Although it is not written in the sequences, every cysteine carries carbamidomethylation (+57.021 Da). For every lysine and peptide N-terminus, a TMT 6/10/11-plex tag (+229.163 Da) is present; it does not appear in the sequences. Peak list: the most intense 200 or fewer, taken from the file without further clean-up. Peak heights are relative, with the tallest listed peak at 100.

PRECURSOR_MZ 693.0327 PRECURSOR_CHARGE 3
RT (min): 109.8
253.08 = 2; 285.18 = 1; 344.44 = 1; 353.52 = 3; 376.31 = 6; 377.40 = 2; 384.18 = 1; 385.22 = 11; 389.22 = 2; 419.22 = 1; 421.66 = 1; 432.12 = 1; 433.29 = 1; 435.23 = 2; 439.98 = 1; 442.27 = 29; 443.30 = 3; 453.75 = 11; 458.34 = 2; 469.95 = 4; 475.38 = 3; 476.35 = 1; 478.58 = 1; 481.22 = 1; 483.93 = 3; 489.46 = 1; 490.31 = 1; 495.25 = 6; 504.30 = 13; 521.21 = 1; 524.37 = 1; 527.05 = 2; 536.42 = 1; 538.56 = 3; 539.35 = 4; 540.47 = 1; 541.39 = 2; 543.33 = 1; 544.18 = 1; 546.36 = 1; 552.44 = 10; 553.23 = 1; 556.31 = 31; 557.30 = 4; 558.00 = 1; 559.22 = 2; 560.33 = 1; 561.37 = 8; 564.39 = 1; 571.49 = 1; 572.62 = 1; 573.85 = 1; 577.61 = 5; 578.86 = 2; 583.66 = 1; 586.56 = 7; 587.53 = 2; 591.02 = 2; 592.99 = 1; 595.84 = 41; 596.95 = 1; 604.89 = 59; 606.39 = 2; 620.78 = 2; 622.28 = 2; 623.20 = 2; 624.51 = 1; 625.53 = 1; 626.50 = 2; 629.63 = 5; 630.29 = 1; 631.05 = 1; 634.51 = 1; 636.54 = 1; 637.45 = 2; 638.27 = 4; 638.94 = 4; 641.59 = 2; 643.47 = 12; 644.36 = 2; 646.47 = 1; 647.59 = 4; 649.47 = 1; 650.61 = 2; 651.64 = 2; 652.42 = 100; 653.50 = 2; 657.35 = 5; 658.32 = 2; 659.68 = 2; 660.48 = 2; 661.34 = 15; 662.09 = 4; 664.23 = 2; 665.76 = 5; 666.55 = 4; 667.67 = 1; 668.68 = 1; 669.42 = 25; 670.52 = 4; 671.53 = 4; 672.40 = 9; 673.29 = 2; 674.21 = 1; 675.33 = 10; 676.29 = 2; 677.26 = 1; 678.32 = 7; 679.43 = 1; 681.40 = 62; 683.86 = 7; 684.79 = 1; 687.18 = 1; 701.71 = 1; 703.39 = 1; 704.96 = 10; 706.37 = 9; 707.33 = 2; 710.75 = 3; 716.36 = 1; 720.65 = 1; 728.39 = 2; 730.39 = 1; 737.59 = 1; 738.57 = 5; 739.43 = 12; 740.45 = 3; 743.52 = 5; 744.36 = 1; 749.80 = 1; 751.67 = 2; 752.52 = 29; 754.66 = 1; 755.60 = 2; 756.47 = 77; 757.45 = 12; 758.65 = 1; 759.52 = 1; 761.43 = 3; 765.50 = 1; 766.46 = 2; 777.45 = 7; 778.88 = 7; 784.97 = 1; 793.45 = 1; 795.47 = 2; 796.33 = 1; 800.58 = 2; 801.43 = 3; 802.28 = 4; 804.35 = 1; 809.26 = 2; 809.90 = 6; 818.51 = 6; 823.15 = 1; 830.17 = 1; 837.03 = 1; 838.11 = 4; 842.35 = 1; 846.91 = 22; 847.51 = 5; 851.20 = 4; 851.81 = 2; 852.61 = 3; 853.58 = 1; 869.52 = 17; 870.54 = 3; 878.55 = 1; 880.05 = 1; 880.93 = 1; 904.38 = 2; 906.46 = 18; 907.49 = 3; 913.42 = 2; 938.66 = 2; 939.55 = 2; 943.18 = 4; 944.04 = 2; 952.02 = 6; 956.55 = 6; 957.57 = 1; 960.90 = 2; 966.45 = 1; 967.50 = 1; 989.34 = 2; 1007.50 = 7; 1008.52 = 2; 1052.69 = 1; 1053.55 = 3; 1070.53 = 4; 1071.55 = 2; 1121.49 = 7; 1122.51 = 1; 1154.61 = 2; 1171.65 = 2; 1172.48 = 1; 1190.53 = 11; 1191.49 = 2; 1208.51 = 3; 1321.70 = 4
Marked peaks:
- 385.22: y3
- 442.27: y4
- 556.31: y5
- 669.42: y6
- 756.47: y7
- 869.52: y8
- 956.55: y9
- 1070.53: y10
- 706.37: b4
- 777.45: b5
- 906.46: b6
- 453.75: b6^2
- 1007.50: b7
- 504.30: b7^2
- 1121.49: b8
- 561.37: b8^2
- 1208.51: b9
- 604.89: b9^2
- 1321.70: b10
- 661.34: b10^2
- 704.96: b11^2
- 761.43: b12^2
- 846.91: b14^2
- 952.02: b16^2
- 739.43: y7-17
- 552.44: b8-18^2
- 1190.53: b9-18
- 595.84: b9-18^2
- 752.52: b12-18^2
- 652.42: b10-18^2 or y6-17
- 443.30: y4+i
- 557.30: y5+i
- 670.52: y6+i
- 707.33: b4+i
- 740.45: y7-17+i
- 757.45: y7+i
- 870.54: y8+i
- 907.49: b6+i
- 957.57: y9+i
- 1008.52: b7+i
- 1071.55: y10+i
- 1122.51: b8+i
- 1191.49: b9-18+i
Top hit: LDTM(+15.99)AETNSISLNGPLR
ID confidence: 99%
Not ruled out: none found
Mods: oxidation on M4
Organism: Homo sapiens
Neutral mass: 2076.076 Da
Order not shown by the fragments: L1-M4, P15-L16

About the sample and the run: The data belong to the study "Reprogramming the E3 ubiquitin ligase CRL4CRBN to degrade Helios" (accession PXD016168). In terms of species, the sample is from Homo sapiens. Experimental condition: run type: fraction series; strain: Jurkat; material: cells; health: T-cell acute lymphoblastic leukemia cell line; time: 4 hours; tmt channels: vehicle (DMSO) x3, ALV1 1 µM, ALV2 1 µM; fraction: 1. Digestion of the proteins employed trypsin. Setup: Orbitrap Fusion Lumos, CID. Fragment masses are of low resolution, good to about 0.5 m/z.